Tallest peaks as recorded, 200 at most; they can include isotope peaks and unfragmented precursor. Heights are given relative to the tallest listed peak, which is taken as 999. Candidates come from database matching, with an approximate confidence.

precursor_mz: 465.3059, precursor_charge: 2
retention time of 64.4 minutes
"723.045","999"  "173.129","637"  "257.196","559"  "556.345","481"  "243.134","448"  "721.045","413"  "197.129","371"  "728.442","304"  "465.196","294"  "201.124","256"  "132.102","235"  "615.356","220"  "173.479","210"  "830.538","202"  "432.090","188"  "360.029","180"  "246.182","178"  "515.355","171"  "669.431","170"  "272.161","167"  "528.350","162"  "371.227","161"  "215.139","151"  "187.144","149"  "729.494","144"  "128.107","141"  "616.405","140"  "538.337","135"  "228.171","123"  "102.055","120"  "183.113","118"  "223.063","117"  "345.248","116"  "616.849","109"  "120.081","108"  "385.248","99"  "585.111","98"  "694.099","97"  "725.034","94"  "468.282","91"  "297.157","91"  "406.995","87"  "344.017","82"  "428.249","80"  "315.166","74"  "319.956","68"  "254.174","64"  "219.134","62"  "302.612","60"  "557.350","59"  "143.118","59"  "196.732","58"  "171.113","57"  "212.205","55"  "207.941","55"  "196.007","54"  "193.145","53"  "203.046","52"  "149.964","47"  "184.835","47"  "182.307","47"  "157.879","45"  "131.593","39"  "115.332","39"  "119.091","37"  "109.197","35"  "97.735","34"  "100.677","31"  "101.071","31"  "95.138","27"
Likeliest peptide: VTITGIVKV
Match confidence: 0.99
Precursor error: +1.6 ppm
Cleavages seen: 6 of 8
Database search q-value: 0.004
Species: Homo sapiens
Stretches of unproven order: G5-I6, K8-V9
Fragment annotation: 173.129 = a(2), 201.124 = b(2), 830.538 = y(8), 246.182 = y(2), 515.355 = y(5), 729.494 = y(7), 616.405 = y(6), 228.171 = y(2)-H2O, 183.113 = b(2)-H2O, 345.248 = y(3)

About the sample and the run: The specimen is from Homo sapiens. Sample conditions: run type: fraction series; strain: SK-N-MC expressing HLA-A*02:01; material: cells; health: Ewing sarcoma; treatment: untreated; extract: HLA class I peptides (bb7.2 immunoprecipitation); fraction: 2. The spectra come from peptides that were not subjected to protease digestion. For these measurements the instrument was Orbitrap Fusion.